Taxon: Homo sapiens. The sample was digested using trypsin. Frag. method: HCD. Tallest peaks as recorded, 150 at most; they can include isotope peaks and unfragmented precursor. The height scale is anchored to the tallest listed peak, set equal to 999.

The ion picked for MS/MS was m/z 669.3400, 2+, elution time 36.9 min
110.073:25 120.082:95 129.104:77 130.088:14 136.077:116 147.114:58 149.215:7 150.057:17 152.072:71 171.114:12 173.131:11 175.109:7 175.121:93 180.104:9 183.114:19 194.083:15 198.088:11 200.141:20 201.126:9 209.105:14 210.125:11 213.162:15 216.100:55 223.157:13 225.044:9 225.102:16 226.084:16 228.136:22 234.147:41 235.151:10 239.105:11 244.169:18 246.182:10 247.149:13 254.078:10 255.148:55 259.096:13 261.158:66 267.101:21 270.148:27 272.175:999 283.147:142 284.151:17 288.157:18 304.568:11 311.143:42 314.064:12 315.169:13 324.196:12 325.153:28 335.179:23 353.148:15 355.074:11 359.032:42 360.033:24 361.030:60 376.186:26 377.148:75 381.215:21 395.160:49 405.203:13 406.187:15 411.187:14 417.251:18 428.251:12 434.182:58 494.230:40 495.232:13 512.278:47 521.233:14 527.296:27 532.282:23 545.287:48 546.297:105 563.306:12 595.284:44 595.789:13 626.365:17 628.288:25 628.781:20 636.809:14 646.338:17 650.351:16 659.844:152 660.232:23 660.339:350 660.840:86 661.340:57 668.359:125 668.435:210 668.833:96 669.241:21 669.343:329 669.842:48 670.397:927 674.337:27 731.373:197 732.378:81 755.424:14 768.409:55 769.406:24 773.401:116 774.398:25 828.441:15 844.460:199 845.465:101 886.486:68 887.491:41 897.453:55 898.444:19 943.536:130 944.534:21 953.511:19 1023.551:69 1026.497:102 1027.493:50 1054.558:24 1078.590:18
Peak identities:
- y1 +R, 175.121
- y2 +P, 272.175
- y4 +WS, 545.287
- y5 +E, 674.337
- y6 +V, 773.401
- y7 +I, 886.486
- y8 +H, 1023.551
- y8^2+, 512.278
- b5^2+, 283.147
- y2-NH3, 255.148
- b2-H2O, 226.084
- b4-H2O, 434.182
- b6-H2O, 646.338
- a2, 216.100
- p-H2O^2+, 660.339
- p^2+, 669.343
- internal AH, 209.105
- internal IV, 213.162
- H immonium, 110.073
- p-H2O^2+ M+1, 660.840
- p-H2O^2+ M+2, 661.340
- p^2+ M+1, 669.842
- y6 M+1, 774.398
- y7 M+1, 887.491
Ranking:
1. QN(+0.98)AHIVEWSPR | toss-up
2. Q(+0.98)NAHIVEWSPR | long shot
3. QNAHIVEWSPR at M+1 | long shot
Protein's organism: Homo sapiens
Precursor neutral mass: 1336.665 Da